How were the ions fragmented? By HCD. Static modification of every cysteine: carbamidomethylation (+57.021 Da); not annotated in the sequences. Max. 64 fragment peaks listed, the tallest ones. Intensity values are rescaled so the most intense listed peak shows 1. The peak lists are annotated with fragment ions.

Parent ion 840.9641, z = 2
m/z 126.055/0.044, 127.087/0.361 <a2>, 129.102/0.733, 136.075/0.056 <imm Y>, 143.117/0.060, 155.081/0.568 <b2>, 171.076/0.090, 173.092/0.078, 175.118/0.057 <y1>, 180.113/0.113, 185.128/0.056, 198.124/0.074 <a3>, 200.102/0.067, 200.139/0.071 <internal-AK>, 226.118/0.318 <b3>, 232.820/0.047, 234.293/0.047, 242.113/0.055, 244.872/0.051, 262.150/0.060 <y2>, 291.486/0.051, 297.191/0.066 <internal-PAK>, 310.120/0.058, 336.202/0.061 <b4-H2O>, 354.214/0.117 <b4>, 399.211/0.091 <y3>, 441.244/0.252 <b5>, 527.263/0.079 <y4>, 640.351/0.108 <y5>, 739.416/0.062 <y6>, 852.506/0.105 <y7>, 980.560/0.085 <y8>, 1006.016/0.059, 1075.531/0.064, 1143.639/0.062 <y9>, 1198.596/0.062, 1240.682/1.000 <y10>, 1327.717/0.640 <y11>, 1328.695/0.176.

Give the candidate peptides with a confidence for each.
GPAKSPYQLVLQHSR [0.99]

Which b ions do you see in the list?
b2, b3, b4 and b5.

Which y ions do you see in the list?
y1, y2, y3, y4, y5, y6, y7, y8, y9, y10 and y11.

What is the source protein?
Transforming growth factor-beta-induced protein ig-h3 (TGFBI, Q15582), residues 24 to 38.

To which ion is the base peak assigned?
It is y10 at m/z 1240.682: the last 10 residues (PYQLVLQHSR), charge 1+.